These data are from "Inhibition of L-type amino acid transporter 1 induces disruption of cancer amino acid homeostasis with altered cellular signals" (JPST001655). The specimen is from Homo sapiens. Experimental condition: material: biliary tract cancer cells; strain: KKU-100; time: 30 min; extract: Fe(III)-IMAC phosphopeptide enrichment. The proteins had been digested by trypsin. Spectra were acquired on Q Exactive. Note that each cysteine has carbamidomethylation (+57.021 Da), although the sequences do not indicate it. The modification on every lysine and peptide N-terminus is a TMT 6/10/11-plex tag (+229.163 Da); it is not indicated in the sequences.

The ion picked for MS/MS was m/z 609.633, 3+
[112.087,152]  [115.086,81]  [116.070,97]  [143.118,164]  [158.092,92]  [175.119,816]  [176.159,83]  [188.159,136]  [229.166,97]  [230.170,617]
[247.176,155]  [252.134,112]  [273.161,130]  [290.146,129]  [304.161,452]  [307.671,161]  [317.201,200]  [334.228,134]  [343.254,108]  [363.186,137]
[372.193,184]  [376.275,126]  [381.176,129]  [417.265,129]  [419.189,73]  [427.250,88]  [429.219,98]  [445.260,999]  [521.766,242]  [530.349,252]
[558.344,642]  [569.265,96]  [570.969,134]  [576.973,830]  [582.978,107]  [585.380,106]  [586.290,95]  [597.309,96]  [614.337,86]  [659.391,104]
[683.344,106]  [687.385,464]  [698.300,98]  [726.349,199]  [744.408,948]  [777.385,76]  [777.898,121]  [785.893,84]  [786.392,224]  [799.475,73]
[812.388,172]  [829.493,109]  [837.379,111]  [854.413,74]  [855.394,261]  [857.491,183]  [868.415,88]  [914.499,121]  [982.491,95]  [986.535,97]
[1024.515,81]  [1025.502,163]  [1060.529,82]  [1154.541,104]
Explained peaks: 175.119 -> y_1 +R; 290.146 -> y_2 +D; 273.161 -> y_4^2+ +VR; 317.201 -> b_1 +S; 445.260 -> b_2 +Q; 558.344 -> b_3 +L; 687.385 -> b_4 +E; 744.408 -> b_5 +G; 857.491 -> b_6 +L; 986.535 -> b_7 +E; 158.092 -> y_1-NH3; 429.219 -> y_3-NH3; 614.337 -> y_5-H3PO4; 307.671 -> y_5-H3PO4^2+; 372.193 -> y_6-H3PO4^2+; 521.766 -> y_9-H3PO4^2+; 586.290 -> y_10-H3PO4^2+; 427.250 -> b_2-H2O; 777.898 -> b_12-H3PO4^2+; 417.265 -> a_2; 530.349 -> a_3; 659.391 -> a_4; 829.493 -> a_6; 576.973 -> parent-H3PO4^3+; 112.087 -> imm. R-NH3; 230.170 -> cleaved tag
Peptide candidates:
- SQLEGLEES[Phospho]VRDR, probability 0.99
Modified residues: phosphorylation on S9; Elemental formula: C69[13C]4H125N21[15N]O30P; Intensity explained: 62%; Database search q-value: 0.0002; From protein: Plexin-B2 (PLXNB2, O15031); Precursor neutral mass: 1825.877 Da; Order not shown by the fragments: E8-S9, V10-R11